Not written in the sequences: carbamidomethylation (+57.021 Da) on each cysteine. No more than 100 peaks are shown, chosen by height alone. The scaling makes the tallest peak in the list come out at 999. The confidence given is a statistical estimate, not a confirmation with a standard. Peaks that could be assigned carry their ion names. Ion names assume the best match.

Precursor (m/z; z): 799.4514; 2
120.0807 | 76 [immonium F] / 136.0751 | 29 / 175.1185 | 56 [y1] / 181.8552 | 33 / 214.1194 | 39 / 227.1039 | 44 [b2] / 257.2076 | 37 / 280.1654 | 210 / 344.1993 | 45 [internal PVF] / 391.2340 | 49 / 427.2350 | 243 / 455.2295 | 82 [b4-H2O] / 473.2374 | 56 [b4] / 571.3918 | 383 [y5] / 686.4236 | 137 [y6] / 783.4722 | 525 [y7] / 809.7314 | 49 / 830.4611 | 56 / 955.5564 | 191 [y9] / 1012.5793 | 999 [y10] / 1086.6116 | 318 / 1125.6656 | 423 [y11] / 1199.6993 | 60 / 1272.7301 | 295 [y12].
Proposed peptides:
  EPVFLGTAPN[Deamidated]GIIIR, 0.99
PTMs: deamidation on N10 | Formula: C74H120N18O21 | Calculated mass: 1596.8875 Da | Error: +0.4 ppm | Source protein: non-specific serine/threonine protein kinase (LOC113503141, A0A7E5WKW3) | Residues: 1747-1761 | Protein's organism: Trichoplusia ni | Observed mass: 1596.888 Da | Residues the ladder does not order: E1-P2, T7-A8, G11-I14

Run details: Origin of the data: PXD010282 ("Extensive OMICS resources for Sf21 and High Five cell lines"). The study's record names Spodoptera frugiperda and Trichoplusia ni. Recorded for this sample: strain: High Five; material: cells; extract: tryptic peptides, high pH reversed-phase prefractionated; method: MaxQuant Andromeda peak list, HCD FTMS. The protease here was trypsin. Peaks come from MaxQuant's processed lists, in which most multiply charged fragments are given as 1+.